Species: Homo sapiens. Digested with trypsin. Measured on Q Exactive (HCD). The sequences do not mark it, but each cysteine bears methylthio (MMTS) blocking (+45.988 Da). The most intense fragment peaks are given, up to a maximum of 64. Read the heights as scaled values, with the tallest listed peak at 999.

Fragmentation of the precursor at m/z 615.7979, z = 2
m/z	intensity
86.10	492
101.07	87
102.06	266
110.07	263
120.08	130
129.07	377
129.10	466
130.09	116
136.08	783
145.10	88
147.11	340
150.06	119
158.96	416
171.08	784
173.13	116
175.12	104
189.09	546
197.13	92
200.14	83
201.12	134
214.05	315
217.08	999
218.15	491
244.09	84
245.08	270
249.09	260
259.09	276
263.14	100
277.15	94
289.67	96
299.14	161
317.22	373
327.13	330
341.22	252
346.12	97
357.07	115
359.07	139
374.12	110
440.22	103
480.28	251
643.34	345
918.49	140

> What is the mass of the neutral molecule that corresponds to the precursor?
The calculation (m/z − 1.00728) × 2 returns 1229.581 Da.

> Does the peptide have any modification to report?
No, there is none to report.

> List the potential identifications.
TDEEIYYVAK
Est. probability: 99%

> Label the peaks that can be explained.
217.08 [b2], 136.08 [immonium Y], 189.09 [a2], 86.10 [immonium L/I], 218.15 [y2], 129.10 [y1-H2O], 317.22 [y3], 643.34 [y5], 147.11 [y1], 327.13 [int(YY)], 259.09 [int(EE)], 245.08 [int(DE)], 102.06 [immonium E], 480.28 [y4], 299.14 [int(YY-CO)], 201.12 [y2-NH3], 130.09 [y1-NH3], 374.12 [int(DEE)], 440.22 [int(IYY)], 263.14 [int(YV)], 346.12 [b3], 277.15 [int(IY)], 200.14 [y2-H2O]

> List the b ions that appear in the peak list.
b2 and b3.

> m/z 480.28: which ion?
It is y4 at m/z 480.28: the last 4 residues (YVAK), charge 1+.

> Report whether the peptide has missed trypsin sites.
There are none.

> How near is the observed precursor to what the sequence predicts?
The theoretical value, m/z 615.7981, yields a relative error of -0.3 ppm.